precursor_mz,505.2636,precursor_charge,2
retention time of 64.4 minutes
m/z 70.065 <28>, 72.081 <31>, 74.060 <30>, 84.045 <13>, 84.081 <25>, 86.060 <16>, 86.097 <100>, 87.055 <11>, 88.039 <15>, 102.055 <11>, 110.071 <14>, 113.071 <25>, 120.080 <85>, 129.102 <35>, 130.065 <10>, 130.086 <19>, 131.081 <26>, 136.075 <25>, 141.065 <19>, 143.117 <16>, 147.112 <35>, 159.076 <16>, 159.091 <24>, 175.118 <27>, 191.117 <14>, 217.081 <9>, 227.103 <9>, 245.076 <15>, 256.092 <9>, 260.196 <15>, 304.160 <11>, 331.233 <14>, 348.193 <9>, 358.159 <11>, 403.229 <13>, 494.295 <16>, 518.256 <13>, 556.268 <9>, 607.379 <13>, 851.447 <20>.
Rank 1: GTDELYAIK [0.99]
Calculated monoisotopic mass: 1008.5128 Da | Error: -0.1 ppm | Bond coverage: 6 of 8 | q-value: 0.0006 | Organism: Mytilus edulis | Observed mass: 1008.513 Da | Stretches of unproven order: G1-T2, D3-E4
Ion assignments:
m/z 70.065 <28> <n/a>, 72.081 <31> <n/a>, 74.060 <30> <imm. T>, 84.045 <13> <imm. E-18>, 84.081 <25> <imm. K-17>, 86.060 <16> <n/a>, 86.097 <100> <imm. L/I>, 87.055 <11> <n/a>, 88.039 <15> <imm. D>, 102.055 <11> <imm. E>, 110.071 <14> <n/a>, 113.071 <25> <n/a>, 120.080 <85> <n/a>, 129.102 <35> <y1-18>, 130.065 <10> <n/a>, 130.086 <19> <y1-17>, 131.081 <26> <a2>, 136.075 <25> <imm. Y>, 141.065 <19> <b2-18>, 143.117 <16> <n/a>, 147.112 <35> <y1>, 159.076 <16> <b2>, 159.091 <24> <n/a>, 175.118 <27> <n/a>, 191.117 <14> <n/a>, 217.081 <9> <n/a>, 227.103 <9> <n/a>, 245.076 <15> <n/a>, 256.092 <9> <b3-18>, 260.196 <15> <y2>, 304.160 <11> <n/a>, 331.233 <14> <y3>, 348.193 <9> <int. LYA>, 358.159 <11> <int. DEL>, 403.229 <13> <n/a>, 494.295 <16> <y4>, 518.256 <13> <n/a>, 556.268 <9> <n/a>, 607.379 <13> <y5>, 851.447 <20> <y7>.

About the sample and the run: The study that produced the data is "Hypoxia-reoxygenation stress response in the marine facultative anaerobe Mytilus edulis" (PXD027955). The sample under study is from Mytilus edulis. Experimental condition: material: digestive gland mitochondria; extract: phosphoprotein enrichment; treatment: normoxic control. Protease used: trypsin. The instrument was Q Exactive.